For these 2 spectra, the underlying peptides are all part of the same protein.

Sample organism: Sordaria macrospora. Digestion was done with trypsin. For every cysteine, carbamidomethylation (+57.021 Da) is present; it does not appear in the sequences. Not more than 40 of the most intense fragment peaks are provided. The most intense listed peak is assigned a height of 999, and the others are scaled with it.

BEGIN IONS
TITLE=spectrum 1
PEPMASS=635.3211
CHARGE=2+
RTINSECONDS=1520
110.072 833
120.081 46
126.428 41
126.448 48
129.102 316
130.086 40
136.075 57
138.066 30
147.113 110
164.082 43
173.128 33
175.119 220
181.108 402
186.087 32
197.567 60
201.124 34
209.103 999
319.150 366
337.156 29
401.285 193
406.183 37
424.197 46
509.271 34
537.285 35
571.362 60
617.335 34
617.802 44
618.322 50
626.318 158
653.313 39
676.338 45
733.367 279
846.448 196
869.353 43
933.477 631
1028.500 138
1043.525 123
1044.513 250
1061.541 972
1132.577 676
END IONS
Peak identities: y1 (175.119); y3 (401.285); y5 (676.338); y6 (733.367); y7 (846.448); y8 (933.477); y9 (1061.541); y10 (1132.577); b2 (209.103); b3 (337.156); b4 (424.197); b5 (537.285); b8 (869.353); y9-18 (1043.525); y9-17 (1044.513); b3-18 (319.150); b4-18 (406.183); a2 (181.108); precursor-18^2 (626.318); internal SL-28 (173.128); internal SL (201.124); imm. H (110.072)
Peptide candidates:
1. HAQSLGCDLIR: almost certain

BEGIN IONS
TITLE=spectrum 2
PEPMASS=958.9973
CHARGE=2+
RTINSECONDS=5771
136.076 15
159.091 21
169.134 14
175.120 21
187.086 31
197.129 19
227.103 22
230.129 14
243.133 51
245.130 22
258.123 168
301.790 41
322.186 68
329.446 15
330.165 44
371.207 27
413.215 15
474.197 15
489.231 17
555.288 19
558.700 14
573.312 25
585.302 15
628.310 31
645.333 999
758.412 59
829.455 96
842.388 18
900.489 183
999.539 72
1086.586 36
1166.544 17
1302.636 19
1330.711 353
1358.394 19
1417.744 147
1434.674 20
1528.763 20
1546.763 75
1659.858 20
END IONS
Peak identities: y1 (175.120); y2 (322.186); y5 (645.333); y6 (758.412); y7 (829.455); y8 (900.489); y10 (1086.586); y12 (1330.711); y13 (1417.744); y14 (1546.763); y15 (1659.858); b2 (258.123); b3 (371.207); y5-17 (628.310); y14-18 (1528.763); a2 (230.129); internal PE (227.103); internal LE (243.133); internal PF (245.130); internal LES (330.165); imm. W (159.091)
Peptide candidates:
1. AWLESPFSVAAIPPEFR: almost certain

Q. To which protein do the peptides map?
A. Quinate repressor protein (SMACR_01785, A0A8S9A5Q0).

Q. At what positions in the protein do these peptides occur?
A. AWLESPFSVAAIPPEFR (199-215), HAQSLGCDLIR (361-371).

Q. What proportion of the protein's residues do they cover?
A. Coverage 4% (28/791 residues).